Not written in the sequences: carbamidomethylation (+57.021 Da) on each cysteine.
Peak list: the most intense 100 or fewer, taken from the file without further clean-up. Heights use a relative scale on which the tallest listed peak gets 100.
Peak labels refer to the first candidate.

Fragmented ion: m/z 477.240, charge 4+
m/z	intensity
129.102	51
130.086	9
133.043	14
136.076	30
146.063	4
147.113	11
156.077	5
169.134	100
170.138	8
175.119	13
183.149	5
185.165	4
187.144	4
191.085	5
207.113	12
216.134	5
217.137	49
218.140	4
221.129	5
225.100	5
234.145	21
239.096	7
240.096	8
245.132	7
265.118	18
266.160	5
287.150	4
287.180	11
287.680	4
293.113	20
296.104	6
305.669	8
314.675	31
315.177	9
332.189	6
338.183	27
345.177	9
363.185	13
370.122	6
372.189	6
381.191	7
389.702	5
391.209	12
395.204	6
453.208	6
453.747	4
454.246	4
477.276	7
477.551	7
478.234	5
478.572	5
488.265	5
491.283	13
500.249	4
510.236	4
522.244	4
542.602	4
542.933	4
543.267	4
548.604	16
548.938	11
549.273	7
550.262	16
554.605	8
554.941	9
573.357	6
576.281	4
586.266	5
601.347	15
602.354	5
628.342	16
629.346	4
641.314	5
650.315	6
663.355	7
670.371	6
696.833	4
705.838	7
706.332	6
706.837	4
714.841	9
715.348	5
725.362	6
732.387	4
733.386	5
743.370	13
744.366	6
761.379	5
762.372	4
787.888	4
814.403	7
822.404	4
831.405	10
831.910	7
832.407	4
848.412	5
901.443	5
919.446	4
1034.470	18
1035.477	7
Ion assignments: y1-H2O = 129.102 | a2 = 217.137 | y5++ = 314.675 | y2 = 234.145 | y5 = 628.342 | imm. C(cam) = 133.043 | y3 = 363.185 | y4 = 491.283 | y6 = 743.370 | int SFR = 391.209 | y1 = 147.113 | y14++ = 831.405 | y5++ 13C = 315.177 | y3-H2O = 345.177 | y1-NH3 = 130.086 | y14+++ 13C = 554.941 | y14+++ = 554.605 | y5-H2O++ = 305.669 | y7 = 814.403 | b2 = 245.132 | int N(deam)HK = 381.191 | y14++ 13C = 831.910 | y12-NH3++ = 705.838 | y6++ = 372.189 | int HKE = 395.204 | y6-H2O = 725.362 | y8 = 901.443 | y2-H2O = 216.134 | int SFRP = 488.265 | a2 13C = 218.140 | y5 13C = 629.346 | y13++ = 787.888 | y14-H2O++ = 822.404 | y14++ 13C2 = 832.407 | b6 = 732.387
Candidate: LMSFRPICSAN(deam)HKESK, confident
Formula: C81H132N24O25S2 | Monoisotopic mass: 1904.9237 Da | Intensity explained: 41% | Backbone bonds with an ion: 11 of 15 | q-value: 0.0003 | From protein: Beta-crystallin A3 (CRYBA1, P05813) | Protein positions: 110-125 | Species: Homo sapiens | Order taken from the database: L1-M2, F4-P6, I7-C8

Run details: The sample derives from Homo sapiens. Recorded for this sample: material: lens fiber cells; extract: urea-insoluble fraction; lens region: cortex. Peptides were generated by digestion with trypsin. The instrument was Q Exactive, and the fragmentation method was HCD.